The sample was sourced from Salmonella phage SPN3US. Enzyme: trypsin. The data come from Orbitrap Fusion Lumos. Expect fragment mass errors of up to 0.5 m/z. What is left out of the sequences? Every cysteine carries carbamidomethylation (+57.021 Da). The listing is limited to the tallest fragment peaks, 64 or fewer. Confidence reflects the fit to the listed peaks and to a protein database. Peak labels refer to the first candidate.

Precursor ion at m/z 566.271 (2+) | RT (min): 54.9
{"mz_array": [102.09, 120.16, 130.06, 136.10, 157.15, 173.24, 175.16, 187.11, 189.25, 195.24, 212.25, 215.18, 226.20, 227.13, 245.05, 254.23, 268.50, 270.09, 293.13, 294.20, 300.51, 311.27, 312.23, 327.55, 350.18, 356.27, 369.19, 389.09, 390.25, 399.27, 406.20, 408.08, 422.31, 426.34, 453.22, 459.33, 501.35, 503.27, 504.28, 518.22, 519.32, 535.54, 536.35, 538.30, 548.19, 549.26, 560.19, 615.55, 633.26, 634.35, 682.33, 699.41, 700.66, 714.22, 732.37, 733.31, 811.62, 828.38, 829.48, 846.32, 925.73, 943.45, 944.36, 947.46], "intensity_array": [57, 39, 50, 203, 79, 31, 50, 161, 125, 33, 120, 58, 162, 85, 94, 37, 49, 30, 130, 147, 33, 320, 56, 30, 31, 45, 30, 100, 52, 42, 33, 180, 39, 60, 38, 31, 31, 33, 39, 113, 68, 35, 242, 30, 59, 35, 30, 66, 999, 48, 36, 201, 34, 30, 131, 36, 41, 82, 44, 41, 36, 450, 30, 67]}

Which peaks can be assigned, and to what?
189.25 (y2) | 212.25 (b2) | 311.27 (b3) | 536.35 (b5) | 699.41 (b6) | 828.38 (b7) | 943.45 (b8) | 195.24 (b2-NH3) | 293.13 (b3-H2O) | 294.20 (b3-NH3) | 682.33 (b6-NH3) | 136.10 (imm(Y)) | 829.48 (b7+i) | 944.36 (b8+i)

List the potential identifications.
NPVPQYEDVA
ID confidence: 99%

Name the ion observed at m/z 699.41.
m/z 699.41 = b6; the first 6 residues (NPVPQY), charge 1+.

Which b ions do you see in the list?
b2, b3, b5, b6, b7 and b8.

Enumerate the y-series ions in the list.
y2.

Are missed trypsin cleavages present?
No site was missed.